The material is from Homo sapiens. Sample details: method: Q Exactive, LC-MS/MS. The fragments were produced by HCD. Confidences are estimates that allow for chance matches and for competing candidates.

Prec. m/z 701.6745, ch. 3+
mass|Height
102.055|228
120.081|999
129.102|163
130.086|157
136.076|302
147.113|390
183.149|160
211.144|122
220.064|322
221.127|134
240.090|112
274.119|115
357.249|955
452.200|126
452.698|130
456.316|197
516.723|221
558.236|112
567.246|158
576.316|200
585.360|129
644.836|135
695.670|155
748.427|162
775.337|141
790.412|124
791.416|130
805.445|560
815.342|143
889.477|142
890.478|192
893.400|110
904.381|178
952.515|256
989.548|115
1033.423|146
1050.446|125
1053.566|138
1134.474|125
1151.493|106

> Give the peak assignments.
102.06 E immonium, 120.08 F immonium, 129.10 y1-H2O, 130.09 y1-NH3, 136.08 Y immonium, 147.11 y1, 183.15 internal PI-CO, 211.14 internal PI, 357.25 y3, 452.20 b7-H2O^2, 452.70 b7-NH3^2, 456.32 y4, 516.72 b8-H2O^2, 567.25 b9-H2O^2, 585.36 y5, 695.67 precursor-H2O^3, 748.43 y6, 775.34 b6-NH3, 805.45 y7, 815.34 b13-H2O^2, 904.38 b7-NH3, 952.52 y8, 1033.42 b8-NH3, 1050.45 b8, 1053.57 y9, 1134.47 b9-NH3, 1151.49 b9

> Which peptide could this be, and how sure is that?
QTERYNEETFGYEVPIK
Assignment confidence: almost certain

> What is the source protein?
Malectin (MLEC, Q14165), residues 100 to 116.